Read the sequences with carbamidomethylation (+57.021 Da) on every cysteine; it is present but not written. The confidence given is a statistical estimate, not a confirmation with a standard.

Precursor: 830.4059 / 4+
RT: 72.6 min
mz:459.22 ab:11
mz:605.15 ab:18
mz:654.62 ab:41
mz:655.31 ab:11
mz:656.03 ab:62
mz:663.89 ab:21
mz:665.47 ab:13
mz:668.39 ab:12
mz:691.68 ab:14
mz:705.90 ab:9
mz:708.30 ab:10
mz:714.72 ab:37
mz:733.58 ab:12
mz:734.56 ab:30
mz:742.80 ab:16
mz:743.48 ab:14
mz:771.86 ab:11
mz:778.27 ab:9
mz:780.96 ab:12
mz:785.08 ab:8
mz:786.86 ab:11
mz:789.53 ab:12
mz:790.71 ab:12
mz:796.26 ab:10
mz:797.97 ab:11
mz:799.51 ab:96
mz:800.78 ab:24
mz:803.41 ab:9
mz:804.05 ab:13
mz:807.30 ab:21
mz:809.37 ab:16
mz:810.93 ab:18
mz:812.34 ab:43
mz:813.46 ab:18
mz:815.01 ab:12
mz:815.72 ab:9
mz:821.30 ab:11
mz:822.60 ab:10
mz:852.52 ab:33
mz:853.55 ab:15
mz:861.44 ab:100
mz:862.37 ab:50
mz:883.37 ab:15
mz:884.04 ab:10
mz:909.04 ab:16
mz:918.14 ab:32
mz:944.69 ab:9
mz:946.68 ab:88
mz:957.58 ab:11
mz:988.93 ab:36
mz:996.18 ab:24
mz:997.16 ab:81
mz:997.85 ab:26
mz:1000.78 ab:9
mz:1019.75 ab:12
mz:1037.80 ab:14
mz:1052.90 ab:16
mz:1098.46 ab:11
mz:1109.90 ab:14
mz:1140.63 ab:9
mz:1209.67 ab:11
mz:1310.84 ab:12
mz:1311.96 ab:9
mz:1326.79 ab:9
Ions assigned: 1310.84 = y12 | 656.03 = y12^2 | 861.44 = y17^2 | 918.14 = y18^2 | 946.68 = y19^2 | 997.16 = y20^2 | 459.22 = b4 | 883.37 = b8 | 1326.79 = b12 | 799.51 = b15^2 | 996.18 = b20-18^2 | 1311.96 = y12+i
Leading candidate: VCAQPDLVNETVTGLPDGAAPTGTEYETLTAK
Assignment confidence: 0.90
Modifications: only the fixed ones
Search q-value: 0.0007
Protein match: Kinesin-like protein KIF21B (Kif21b, Q9QXL1)
Organism: Mus musculus
Stretches of unproven order: V1-Q4, P5-V8, N9-V12, P16-A20, P21-K32

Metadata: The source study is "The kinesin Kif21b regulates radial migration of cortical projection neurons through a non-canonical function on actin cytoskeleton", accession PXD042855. Derived from Mus musculus. Sample conditions: material: brain cortex; time: embryonic day 18. Digestion of the proteins employed trypsin. How were the spectra acquired? On Orbitrap Exploris 480, using CID. Fragment m/z values are accurate only to about 0.5.